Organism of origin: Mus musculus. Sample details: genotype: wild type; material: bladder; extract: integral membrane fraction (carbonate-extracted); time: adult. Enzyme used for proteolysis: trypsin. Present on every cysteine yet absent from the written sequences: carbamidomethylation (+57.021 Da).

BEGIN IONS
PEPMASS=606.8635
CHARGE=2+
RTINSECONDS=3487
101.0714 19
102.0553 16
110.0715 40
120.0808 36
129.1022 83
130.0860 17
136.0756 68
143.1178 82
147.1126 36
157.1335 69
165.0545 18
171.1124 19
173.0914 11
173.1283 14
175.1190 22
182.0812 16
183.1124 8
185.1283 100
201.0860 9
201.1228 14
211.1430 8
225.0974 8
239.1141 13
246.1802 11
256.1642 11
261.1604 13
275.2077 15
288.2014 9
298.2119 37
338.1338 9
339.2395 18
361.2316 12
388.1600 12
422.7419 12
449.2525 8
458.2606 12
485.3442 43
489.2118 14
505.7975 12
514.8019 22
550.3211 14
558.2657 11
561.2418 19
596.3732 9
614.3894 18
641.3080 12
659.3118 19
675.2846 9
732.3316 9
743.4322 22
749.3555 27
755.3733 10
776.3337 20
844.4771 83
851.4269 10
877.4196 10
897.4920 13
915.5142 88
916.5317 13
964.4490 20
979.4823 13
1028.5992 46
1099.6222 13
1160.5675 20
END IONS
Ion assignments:
y1: 147.1126
y2: 275.2077
y4: 485.3442
y5: 614.3894
y6: 743.4322
y7: 844.4771
y7 2+: 422.7419
y8: 915.5142
y8 2+: 458.2606
y9: 1028.5992
y9 2+: 514.8019
y10 2+: 550.3211
b2: 185.1283
b3: 298.2119
y1-H2O: 129.1022
y1-NH3: 130.0860
y5-H2O: 596.3732
y8-H2O 2+: 449.2525
y9-H2O 2+: 505.7975
a2: 157.1335
int. AT: 173.0914
int. PI: 211.1430
int. ALA: 256.1642
int. PIK: 339.2395
immonium E: 102.0553
Top candidate: LALATEEPIKK 0.99
Modifications: none | Elemental formula: C55H97N13O17 | Mass error: -0.1 ppm | Explained intensity: 53% | Source protein: Ectonucleotide pyrophosphatase/phosphodiesterase family member 3 (Enpp3, Q6DYE8) | Location: 5-15 | Taxon: Mus musculus | Precursor neutral mass: 1211.712 Da | Order taken from the database: P8-I9